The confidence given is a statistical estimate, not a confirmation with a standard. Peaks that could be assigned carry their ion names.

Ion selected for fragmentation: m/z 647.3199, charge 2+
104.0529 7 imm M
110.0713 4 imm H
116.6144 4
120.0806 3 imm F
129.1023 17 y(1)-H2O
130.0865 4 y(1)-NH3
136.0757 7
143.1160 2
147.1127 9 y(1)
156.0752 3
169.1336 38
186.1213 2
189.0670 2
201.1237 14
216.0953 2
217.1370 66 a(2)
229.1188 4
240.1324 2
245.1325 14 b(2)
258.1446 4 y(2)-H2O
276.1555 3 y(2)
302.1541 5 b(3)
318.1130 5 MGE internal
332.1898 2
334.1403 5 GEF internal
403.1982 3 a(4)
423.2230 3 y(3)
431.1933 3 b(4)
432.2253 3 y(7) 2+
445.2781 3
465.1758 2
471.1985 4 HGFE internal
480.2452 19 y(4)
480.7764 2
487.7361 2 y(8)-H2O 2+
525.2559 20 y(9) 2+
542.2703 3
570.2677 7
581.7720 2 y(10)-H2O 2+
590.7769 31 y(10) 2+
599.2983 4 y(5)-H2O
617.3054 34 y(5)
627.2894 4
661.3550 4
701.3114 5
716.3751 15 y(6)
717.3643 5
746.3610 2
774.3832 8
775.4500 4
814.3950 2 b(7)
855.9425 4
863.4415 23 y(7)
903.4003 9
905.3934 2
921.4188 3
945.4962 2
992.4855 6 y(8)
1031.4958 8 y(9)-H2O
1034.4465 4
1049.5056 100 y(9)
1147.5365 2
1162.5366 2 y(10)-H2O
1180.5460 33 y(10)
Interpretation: IMGEFVHGFEK - 99%
Calculated monoisotopic mass: 1292.6223 Da | Precursor mass error: +2.2 ppm | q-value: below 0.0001 | Organism: Cellulophaga lytica | Neutral mass: 1292.625 Da

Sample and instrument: The study's record names Cellulophaga lytica and Pseudosulfitobacter pseudonitzschiae. Recorded for this sample: material: cells from agar colonies; medium: RMAR agar (1.2% agar). Protease: trypsin. How were the spectra acquired? On Orbitrap Exploris 480, using HCD.